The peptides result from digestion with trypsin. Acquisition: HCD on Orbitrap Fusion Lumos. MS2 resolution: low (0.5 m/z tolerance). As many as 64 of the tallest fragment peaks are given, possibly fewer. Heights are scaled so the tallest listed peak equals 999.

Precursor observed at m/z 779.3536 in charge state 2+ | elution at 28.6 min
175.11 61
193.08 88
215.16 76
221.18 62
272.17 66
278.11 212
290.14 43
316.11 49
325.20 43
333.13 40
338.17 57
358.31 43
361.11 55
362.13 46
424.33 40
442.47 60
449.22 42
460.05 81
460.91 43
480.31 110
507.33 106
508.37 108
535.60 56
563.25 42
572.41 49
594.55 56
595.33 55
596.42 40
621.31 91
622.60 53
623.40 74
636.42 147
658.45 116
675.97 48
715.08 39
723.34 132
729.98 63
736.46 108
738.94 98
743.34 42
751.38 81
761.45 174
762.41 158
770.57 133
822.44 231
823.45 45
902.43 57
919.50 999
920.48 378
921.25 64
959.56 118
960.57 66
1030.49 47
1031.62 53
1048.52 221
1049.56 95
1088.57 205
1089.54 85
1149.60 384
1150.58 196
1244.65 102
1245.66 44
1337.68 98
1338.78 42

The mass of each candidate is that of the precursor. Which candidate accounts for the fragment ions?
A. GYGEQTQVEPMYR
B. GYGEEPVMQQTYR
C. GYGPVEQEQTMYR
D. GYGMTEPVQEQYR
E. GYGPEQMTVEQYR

D, sequence GYGMTEPVQEQYR. The number of matched b and y ions is 8 for A, 5 for B, 6 for C, 13 for D and 6 for E.

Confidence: confident
Explained peaks:
y1	175.11
y2	338.17
y4	595.33
y5	723.34
y6	822.44
y7	919.50
y8	1048.52
y9	1149.60
y11	1337.68
b2	221.18
b3	278.11
b7	736.46
y3-NH3	449.22
y7-NH3	902.43
y8-H2O	1030.49
b6-H2O	621.31
a2	193.08
p-H2O++	770.57
y6 M+1	823.45
y7 M+1	920.48
y8 M+1	1049.56
y9 M+1	1150.58
y11 M+1	1338.78